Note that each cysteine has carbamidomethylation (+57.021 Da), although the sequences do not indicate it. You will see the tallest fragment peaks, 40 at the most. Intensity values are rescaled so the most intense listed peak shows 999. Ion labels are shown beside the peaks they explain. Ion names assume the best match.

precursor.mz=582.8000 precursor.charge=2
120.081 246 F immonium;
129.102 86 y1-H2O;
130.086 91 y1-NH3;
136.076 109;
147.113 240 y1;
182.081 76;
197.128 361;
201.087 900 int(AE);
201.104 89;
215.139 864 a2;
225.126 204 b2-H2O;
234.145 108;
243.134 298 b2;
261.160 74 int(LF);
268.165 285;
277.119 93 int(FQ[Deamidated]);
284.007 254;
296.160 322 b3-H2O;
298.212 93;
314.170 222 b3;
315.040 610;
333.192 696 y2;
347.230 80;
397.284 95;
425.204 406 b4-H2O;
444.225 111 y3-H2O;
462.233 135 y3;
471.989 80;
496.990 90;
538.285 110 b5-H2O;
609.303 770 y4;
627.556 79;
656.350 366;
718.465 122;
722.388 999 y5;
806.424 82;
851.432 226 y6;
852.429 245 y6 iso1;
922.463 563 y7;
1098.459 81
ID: ELAELFQ[Deamidated]WK
Confidence: secure
Other candidates: -
Mods: deamidation on Q7
Molecular formula: C56H81N11O16
Calculated monoisotopic mass: 1163.5863 Da
Error: -0.7 ppm
Intensity explained: 72%
Source protein: dCTP pyrophosphatase 1 (DCTPP1, Q9H773)
Taxon: Homo sapiens
Precursor neutral mass: 1163.585 Da

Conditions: Species of origin: Homo sapiens. Fragmentation was done with HCD.